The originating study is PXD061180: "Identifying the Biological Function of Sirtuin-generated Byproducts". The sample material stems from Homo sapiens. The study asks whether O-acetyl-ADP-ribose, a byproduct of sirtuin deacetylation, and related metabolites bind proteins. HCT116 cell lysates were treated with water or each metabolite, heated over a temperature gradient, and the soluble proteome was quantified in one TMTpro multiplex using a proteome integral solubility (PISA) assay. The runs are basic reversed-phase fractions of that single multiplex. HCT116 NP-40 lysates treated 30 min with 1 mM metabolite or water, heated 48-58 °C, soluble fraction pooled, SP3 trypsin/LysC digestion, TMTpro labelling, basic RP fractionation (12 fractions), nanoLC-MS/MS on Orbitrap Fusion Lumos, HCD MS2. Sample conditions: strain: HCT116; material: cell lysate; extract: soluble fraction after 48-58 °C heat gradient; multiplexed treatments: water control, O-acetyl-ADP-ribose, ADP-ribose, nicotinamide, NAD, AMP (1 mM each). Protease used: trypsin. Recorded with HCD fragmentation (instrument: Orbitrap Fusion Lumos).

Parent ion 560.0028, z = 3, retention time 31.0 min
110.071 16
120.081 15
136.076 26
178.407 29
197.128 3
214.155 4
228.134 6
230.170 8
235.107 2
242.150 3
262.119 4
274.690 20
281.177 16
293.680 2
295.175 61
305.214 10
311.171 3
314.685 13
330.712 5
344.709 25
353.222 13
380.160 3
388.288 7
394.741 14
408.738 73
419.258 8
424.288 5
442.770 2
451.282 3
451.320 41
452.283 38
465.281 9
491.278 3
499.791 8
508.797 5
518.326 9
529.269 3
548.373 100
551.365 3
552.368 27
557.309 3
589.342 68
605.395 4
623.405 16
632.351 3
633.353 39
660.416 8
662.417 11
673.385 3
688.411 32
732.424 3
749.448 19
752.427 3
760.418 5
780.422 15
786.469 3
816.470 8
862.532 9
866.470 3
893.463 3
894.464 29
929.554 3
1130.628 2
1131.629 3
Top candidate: [+304.2071]-FHVQLSNPK[+304.2071] (0.99)
Modified residues: a TMTpro tag on the N-terminus and a TMTpro tag on K9 | Molecular formula: C65[13C]14H126N16[15N]4O19 | Calculated mass: 1676.9859 Da | Share of listed intensity explained: 65% | Cleavages seen: 8 of 8 | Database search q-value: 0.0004
Annotation: y_2 at 548.37, b_4++ at 408.74, b_2 at 589.34, b_2++ at 295.18, y_1 at 451.32, b_1 at 452.28, b_3 at 688.41, b_3++ at 344.71, y_2++ at 274.69, y_4 at 749.45, imm. H at 110.07, imm. F at 120.08, y_3 at 662.42, cleaved tag at 305.21, b_5++ at 465.28, y_5 at 862.53, b_6-H2O++ at 499.79, a_3 at 660.42, b_4 at 816.47, internal VQ at 228.13, a_1 at 424.29, b_6++ at 508.80, internal QL-CO at 214.16, internal QL at 242.15, b_7-NH3++ at 557.31, b_5 at 929.55, y_4-NH3 at 732.42, b_7 13C at 1131.63, b_7 at 1130.63